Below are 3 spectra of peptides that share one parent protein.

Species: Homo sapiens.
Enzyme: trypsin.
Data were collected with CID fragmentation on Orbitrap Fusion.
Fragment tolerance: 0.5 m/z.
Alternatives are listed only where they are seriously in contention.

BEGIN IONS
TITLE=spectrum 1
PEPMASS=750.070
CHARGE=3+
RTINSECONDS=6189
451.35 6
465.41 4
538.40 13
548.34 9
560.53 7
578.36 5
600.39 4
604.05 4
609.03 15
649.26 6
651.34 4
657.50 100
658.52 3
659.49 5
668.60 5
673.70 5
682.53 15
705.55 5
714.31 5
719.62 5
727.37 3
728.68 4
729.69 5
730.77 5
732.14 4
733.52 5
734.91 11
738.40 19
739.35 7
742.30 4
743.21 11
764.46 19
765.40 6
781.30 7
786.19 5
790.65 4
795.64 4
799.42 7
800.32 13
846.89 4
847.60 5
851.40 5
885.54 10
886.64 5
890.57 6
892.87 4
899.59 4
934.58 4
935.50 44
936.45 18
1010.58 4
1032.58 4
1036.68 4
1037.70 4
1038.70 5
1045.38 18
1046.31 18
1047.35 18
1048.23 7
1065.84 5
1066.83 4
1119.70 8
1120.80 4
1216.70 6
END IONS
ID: [TMTpro]-C[Carbamidomethyl]LADGNPPPHFSISK[TMTpro]
Conf.: confident, 99%
Matched peaks: 451.35 y1; 465.41 b1; 538.40 y2; 578.36 b2; 609.03 y8++; 657.50 y9++; 682.53 b10++; 738.40 y4; 739.35 y4 13C; 743.21 y11++; 764.46 b4; 765.40 b4 13C; 799.42 b12++; 800.32 y12++; 885.54 y5; 886.64 y5 13C; 899.59 b14++; 935.50 b6; 936.45 b6 13C; 1032.58 b7; 1119.70 y7; 1120.80 y7 13C; 1216.70 y8

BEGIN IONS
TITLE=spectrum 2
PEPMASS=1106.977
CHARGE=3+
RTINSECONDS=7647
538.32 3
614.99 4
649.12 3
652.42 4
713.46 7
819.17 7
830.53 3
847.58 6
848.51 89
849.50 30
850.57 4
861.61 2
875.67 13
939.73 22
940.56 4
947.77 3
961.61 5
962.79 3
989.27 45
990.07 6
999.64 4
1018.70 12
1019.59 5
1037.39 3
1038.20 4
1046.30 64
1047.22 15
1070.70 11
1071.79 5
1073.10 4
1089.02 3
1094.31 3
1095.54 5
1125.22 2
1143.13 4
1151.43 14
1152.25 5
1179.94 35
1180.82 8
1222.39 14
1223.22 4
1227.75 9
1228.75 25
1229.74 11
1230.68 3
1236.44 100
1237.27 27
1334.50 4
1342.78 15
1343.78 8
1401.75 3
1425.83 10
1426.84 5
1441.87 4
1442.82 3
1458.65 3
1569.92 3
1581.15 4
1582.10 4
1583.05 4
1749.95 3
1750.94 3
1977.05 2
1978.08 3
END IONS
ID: [TMTpro]-VYK[TMTpro]APEEPNIQVNPLGIPVNSK[TMTpro]
Conf.: confident, 99%
Matched peaks: 538.32 y2; 614.99 y9++; 649.12 b6++; 652.42 y3; 819.17 b9++; 830.53 y5-H2O; 848.51 y5; 849.50 y5 13C; 875.67 b10++; 939.73 b11++; 947.77 y15++; 961.61 y6; 962.79 y6 13C; 989.27 b12++; 999.64 b3; 1018.70 y7; 1019.59 y7 13C; 1046.30 b13++; 1070.70 b4; 1071.79 b4 13C; 1125.22 y18++; 1151.43 b15++; 1179.94 b16++; 1228.75 y9; 1229.74 y9 13C; 1236.44 b17++; 1334.50 b19++; 1342.78 y10; 1343.78 y10 13C; 1425.83 b7; 1426.84 b7 13C; 1441.87 y11; 1442.82 y11 13C; 1569.92 y12; 1749.95 b10; 1750.94 b10 13C; 1977.05 b12; 1978.08 b12 13C

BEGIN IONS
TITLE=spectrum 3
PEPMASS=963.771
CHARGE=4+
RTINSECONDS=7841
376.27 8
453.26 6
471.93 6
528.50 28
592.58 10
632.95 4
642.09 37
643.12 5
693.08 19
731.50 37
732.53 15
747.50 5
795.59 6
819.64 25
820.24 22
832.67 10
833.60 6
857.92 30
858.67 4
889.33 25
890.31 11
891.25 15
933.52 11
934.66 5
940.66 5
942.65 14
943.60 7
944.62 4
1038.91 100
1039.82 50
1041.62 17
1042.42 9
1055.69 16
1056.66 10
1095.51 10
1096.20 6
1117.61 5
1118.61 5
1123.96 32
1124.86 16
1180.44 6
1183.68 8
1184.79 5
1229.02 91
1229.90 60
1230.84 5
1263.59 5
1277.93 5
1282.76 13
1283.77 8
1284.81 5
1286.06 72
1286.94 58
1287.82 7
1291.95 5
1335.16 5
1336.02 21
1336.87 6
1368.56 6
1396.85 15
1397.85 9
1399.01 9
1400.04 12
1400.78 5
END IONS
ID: [TMTpro]-APEEPNIQVNPLGIPVNSK[TMTpro]EPEEVATC[Carbamidomethyl]VGR
Conf.: confident, 99%
Matched peaks: 376.27 b1; 528.50 b7++; 592.58 b8++ or y5; 642.09 b9++; 693.08 y16+++; 731.50 b4; 732.53 b4 13C; 819.64 y20+++; 832.67 b13++; 857.92 y21+++; 889.33 b14++; 933.52 y23+++; 940.66 y14++; 942.65 b6; 943.60 b6 13C; 1038.91 y16++; 1041.62 y26+++; 1055.69 b7; 1056.66 b7 13C; 1095.51 y17++; 1117.61 y10; 1123.96 y18++; 1180.44 y19++; 1183.68 b8; 1184.79 b8 13C; 1229.02 y20++; 1282.76 b9; 1283.77 b9 13C; 1286.06 y21++; 1368.56 b20++; 1396.85 b10; 1397.85 b10 13C

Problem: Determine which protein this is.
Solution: Cell surface glycoprotein MUC18 (MCAM, P43121).

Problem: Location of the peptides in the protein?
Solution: VYKAPEEPNIQVNPLGIPVNSK (132-153), APEEPNIQVNPLGIPVNSKEPEEVATCVGR (135-164), CLADGNPPPHFSISK (272-286).

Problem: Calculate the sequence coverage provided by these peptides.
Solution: 7% of the sequence (48 out of 646 residues).